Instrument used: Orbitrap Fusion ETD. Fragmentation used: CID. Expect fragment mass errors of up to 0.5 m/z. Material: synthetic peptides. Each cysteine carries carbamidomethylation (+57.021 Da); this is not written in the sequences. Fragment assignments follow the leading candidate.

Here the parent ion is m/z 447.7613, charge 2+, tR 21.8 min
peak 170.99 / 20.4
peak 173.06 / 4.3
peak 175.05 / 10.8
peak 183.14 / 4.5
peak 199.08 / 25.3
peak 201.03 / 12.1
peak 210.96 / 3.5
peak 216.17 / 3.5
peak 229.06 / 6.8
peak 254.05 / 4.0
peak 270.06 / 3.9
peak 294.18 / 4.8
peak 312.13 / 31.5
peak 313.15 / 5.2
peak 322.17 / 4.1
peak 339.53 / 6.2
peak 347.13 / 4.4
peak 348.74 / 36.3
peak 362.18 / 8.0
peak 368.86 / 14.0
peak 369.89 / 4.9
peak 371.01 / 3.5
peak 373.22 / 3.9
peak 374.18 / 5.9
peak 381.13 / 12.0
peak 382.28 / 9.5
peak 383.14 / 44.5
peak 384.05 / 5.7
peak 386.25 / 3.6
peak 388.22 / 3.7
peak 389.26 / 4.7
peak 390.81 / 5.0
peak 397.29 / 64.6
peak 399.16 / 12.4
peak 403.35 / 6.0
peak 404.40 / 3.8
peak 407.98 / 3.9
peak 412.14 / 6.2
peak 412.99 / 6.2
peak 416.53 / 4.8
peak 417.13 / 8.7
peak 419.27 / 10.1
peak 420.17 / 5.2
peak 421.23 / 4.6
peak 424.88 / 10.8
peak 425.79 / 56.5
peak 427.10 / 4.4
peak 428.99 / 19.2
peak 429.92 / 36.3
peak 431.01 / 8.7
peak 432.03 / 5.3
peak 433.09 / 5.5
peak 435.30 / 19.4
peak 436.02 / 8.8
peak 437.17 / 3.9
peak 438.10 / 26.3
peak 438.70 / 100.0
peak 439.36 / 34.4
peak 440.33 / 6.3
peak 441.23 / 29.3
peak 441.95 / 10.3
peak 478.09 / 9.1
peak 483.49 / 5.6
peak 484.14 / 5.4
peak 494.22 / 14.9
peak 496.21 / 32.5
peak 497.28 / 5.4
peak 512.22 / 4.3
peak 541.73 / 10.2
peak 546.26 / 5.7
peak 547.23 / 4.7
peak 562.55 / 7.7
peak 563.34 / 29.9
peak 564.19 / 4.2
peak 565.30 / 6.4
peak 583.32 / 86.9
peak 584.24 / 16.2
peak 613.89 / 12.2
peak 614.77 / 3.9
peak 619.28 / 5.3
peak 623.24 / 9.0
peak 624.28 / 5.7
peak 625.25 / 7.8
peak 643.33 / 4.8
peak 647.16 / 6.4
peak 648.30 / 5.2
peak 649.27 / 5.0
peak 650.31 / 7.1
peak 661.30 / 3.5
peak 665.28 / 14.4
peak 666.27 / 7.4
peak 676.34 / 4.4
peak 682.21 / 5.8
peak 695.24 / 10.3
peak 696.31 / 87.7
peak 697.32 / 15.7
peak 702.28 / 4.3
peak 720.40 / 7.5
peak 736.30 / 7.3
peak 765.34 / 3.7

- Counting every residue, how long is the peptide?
  8 residues long.

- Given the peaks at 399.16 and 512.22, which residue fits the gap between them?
  The step is 113.06; leucine or isoleucine (L/I) has residue mass 113.08 and matches it.

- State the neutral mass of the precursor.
  M = (m/z − 1.00728) × 2 = 893.508 Da.

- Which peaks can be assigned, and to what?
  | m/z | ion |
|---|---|
| 170.99 | a2 |
| 175.05 | y1 |
| 199.08 | b2 |
| 312.13 | y2 or b3 |
| 348.74 | y6++ |
| 381.13 | b4-H2O |
| 383.14 | y3 |
| 384.05 | y3 iso1 |
| 397.29 | y7++ |
| 399.16 | b4 |
| 438.70 | p-H2O++ |
| 494.22 | b5-H2O |
| 496.21 | y4 |
| 497.28 | y4 iso1 |
| 512.22 | b5 |
| 583.32 | y5 |
| 584.24 | y5 iso1 |
| 696.31 | y6 |
| 697.32 | y6 iso1 |
| 720.40 | b7 |

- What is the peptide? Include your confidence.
  TPISIAHR
ID confidence: 0.99

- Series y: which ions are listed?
  y1, y3, y4, y5, y6 and y7.